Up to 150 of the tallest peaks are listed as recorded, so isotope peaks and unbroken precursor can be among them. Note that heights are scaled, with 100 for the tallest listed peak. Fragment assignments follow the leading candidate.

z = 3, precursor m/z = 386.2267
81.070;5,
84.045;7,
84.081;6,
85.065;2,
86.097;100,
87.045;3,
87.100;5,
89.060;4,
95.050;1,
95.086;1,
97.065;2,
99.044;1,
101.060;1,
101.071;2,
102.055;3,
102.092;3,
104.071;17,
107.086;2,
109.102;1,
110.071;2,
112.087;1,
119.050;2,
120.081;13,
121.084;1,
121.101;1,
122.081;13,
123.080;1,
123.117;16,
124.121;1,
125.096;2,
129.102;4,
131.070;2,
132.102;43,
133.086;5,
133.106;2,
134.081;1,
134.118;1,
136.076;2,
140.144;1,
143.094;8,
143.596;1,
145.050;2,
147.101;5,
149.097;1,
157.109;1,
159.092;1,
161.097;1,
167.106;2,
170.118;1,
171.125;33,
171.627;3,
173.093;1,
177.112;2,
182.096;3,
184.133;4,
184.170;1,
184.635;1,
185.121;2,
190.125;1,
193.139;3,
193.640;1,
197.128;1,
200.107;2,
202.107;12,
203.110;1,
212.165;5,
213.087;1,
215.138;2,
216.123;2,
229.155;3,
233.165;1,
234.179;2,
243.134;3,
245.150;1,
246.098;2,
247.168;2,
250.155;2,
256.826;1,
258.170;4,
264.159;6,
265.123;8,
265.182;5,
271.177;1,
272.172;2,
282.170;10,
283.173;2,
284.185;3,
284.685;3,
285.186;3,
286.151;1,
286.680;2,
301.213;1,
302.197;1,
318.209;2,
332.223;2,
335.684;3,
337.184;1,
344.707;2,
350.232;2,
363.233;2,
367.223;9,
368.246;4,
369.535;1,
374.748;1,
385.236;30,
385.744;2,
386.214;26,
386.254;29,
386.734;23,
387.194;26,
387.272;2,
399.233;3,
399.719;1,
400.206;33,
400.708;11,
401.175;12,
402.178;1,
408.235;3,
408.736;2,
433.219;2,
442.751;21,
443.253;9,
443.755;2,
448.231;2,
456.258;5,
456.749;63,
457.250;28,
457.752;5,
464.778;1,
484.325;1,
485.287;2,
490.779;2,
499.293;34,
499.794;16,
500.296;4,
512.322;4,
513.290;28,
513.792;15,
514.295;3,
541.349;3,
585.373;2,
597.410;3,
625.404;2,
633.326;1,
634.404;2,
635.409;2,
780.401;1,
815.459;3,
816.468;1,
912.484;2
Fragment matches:
132.102,y1
286.151,b2
401.175,b3
335.684,b5²⁺
400.206,b6²⁺
912.484,b7
456.749,b7²⁺
513.290,b8²⁺
625.404,y5-H2O
448.231,b7-NH3²⁺
215.138,internal EL-CO
243.134,internal EL
399.233,internal IRE
512.322,internal IREL
84.045,immonium E-H2O
86.097,immonium L/I
102.055,immonium E
112.087,immonium R-NH3
87.100,immonium L/I iso1
133.106,y1 iso1
400.708,b6²⁺ iso1
402.178,b3 iso1
457.250,b7²⁺ iso1
457.752,b7²⁺ iso2
513.792,b8²⁺ iso1
514.295,b8²⁺ iso2
Candidate sequences: {"REDIRELIL": "fairly confident, 95%"}
Mods: none | Chemical formula: C50H89N15O16 | Mass error: -2.5 ppm | Matched intensity: 39% | Bonds covered: 6 of 8 | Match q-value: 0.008 | Species: Homo sapiens | Precursor neutral mass: 1155.658 Da | Stretches of unproven order: R1-E2, I4-R5

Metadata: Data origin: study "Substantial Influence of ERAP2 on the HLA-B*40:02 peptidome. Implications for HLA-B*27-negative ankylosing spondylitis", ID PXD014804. The sample material stems from Homo sapiens. Experimental condition: strain: HMy2.C1R transfected with HLA-B*40:02; material: B lymphoblastoid cells; extract: HLA class I-bound peptides (W6/32 immunoaffinity, acid elution). No protease digestion was performed before the peptides were measured. Fragmentation: HCD; instrument: Q Exactive.